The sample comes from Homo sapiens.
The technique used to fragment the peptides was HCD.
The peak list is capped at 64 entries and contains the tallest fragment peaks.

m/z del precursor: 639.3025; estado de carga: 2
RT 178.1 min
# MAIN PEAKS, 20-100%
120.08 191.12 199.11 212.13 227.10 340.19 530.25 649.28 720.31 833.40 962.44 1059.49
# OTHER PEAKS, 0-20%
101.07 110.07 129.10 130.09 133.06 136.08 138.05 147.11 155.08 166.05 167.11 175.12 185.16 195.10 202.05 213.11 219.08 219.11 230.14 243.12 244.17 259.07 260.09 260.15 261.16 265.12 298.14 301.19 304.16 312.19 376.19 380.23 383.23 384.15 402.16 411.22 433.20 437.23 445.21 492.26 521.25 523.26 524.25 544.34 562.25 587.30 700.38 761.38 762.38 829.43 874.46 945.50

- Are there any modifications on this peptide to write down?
  Modifications to report: none.

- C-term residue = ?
  Arginine [R].

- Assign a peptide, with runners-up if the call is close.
  FAPEIASEEER
Certainty: 99%

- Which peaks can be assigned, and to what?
  530.25 → y9++
227.10 → int PE
833.40 → y7+
720.31 → y6+
649.28 → y5+
199.11 → int PE-CO
120.08 → immonium F
340.19 → int PEI
1059.49 → y9+
191.12 → a2+
962.44 → y8+
304.16 → y2+
219.11 → b2+
411.22 → int APEI
175.12 → y1+
521.25 → y9-H2O++
433.20 → y3+
562.25 → y4+
298.14 → int APE
445.21 → b4+

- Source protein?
  Ribosyldihydronicotinamide dehydrogenase [quinone] (NQO2, P16083), residues 191 to 201.

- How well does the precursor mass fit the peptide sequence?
  Expected m/z 639.3040; deviation -2.4 ppm.

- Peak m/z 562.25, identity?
  For m/z 562.25, the assignment is y4+: the last 4 residues (EEER), charge 1+.